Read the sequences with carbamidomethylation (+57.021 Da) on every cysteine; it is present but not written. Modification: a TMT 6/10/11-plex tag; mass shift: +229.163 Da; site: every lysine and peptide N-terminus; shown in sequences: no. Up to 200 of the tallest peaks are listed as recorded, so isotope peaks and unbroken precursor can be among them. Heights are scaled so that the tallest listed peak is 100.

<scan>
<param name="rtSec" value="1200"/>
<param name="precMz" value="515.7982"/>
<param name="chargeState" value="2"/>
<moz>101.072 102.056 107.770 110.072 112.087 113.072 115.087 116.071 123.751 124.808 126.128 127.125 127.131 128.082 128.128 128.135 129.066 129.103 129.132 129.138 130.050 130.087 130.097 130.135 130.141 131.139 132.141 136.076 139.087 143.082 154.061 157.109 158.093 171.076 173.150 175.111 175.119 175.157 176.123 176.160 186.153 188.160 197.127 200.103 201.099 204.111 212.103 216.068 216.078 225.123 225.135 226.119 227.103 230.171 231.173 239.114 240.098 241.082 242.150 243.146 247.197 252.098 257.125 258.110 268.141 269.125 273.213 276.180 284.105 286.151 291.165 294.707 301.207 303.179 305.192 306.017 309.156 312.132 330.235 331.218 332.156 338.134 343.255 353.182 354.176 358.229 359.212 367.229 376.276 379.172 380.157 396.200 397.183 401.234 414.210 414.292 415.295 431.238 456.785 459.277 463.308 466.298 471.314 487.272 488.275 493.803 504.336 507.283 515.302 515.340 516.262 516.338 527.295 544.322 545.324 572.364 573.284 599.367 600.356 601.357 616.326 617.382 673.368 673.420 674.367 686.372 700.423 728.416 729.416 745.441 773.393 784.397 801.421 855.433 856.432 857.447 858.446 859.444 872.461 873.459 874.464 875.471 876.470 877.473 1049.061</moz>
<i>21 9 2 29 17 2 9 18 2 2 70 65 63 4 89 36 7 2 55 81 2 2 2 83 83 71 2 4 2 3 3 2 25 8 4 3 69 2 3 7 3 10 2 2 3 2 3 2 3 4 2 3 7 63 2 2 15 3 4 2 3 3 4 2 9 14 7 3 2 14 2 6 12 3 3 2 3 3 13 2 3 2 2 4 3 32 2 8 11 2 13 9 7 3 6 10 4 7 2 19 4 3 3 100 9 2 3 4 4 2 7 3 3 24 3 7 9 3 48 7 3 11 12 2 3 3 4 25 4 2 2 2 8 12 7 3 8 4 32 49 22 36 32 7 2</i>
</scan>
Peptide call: QELQAGR (very likely)
Mods: only the fixed ones
Elemental formula: C40[13C]4H76N13[15N]O14
Mass error: +4.7 ppm
Explained intensity: 66%
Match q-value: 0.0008
Peak assignments: 101.072 is immonium Q | 102.056 is immonium E | 112.087 is immonium R-NH3 | 126.128 is reporter ion | 127.125 is reporter ion | 127.131 is reporter ion | 128.128 is reporter ion | 128.135 is reporter ion | 129.132 is reporter ion | 129.138 is reporter ion | 130.135 is reporter ion | 130.141 is reporter ion | 131.139 is reporter ion | 132.141 is reporter ion 13C | 157.109 is y1-H2O | 158.093 is y1-NH3 | 175.119 is y1 | 176.123 is y1 13C | 230.171 is cleaved tag | 231.173 is cleaved tag 13C | 257.125 is QAG internal | 286.151 is y3-NH3 | 303.179 is y3 | 330.235 is a1 | 358.229 is b1 | 414.210 is y4-NH3 | 431.238 is y4 | 459.277 is a2 | 487.272 is b2 | 488.275 is b2 13C | 507.283 is parent-NH3 2+ | 527.295 is y5-NH3 | 544.322 is y5 | 545.324 is y5 13C | 572.364 is a3 | 600.356 is b3 | 601.357 is b3 13C | 673.368 is y6 | 674.367 is y6 13C | 700.423 is a4 | 728.416 is b4 | 729.416 is b4 13C

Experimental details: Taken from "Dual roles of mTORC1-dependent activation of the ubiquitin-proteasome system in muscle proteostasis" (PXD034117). The sample analysed here came from Mus musculus. Proteomics of mouse muscle with chronic mTORC1 stimulation through muscle-specific Tsc1 deletion, with or without PKB/Akt stimulation, compared with controls. The study tests how mTORC1 drives ubiquitin-proteasome system stimulation and muscle atrophy. Recorded for this sample: material: skeletal muscle. Protein cleavage by trypsin. Measurements were performed with Q Exactive HF as the instrument.